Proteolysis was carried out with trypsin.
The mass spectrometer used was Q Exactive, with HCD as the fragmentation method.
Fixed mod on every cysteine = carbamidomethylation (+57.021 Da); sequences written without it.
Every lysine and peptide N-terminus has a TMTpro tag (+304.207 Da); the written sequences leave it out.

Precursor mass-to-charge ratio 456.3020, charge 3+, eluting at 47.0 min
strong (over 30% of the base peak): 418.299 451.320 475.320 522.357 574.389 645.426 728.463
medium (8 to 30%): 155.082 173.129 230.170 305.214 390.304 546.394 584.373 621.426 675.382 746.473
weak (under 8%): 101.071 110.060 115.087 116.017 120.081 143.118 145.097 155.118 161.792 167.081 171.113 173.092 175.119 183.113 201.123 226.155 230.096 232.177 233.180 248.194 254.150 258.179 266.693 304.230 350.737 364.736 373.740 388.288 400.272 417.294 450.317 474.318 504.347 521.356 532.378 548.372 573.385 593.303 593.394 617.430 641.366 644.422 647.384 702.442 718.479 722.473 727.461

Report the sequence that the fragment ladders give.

A neutral mass of 1365.884 Da follows from the precursor at m/z 456.3020 with charge 3+.

y series (read from the C-terminus; start 19.018, water plus a proton):
y1 451.320: +432.302 = K(+304.21)
y2 522.357: +71.037 = A
y3 621.426: +99.069 = V
y4 722.473: +101.047 = T
Beyond the last y ion, up to the whole peptide (MH+): 644.42 = a gap, left open

b ladder as read from the N-terminus, with a proton (1.007) as the base:
b1 418.299: +417.292 = L/I with the terminal +304.21
b2 475.320: +57.021 = G
b3 574.389: +99.069 = V
b4 645.426: +71.037 = A
b5 746.473: +101.047 = T
Remainder from the last b ion to MH+ minus water: 602.41 = a gap, left open

With a calculated mass of 1365.884 Da, LGVATVAK is the matched peptide. The mass differences alone cannot distinguish L from I.

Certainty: 99%
Explained peaks:
int VA-CO	143.118
int AT-CO	145.097
int AT-H2O	155.082
int VA	171.113
int AT	173.092
int TV-CO	173.129
int TV-H2O	183.113
int TV	201.123
tag ion	305.214
a1	390.304
b1	418.299
y1	451.320
b2	475.320
y2-H2O	504.347
y2	522.357
a3	546.394
b3	574.389
a4	617.430
y3	621.426
b4	645.426
a5	718.479
y4	722.473
b5-H2O	728.463
b5	746.473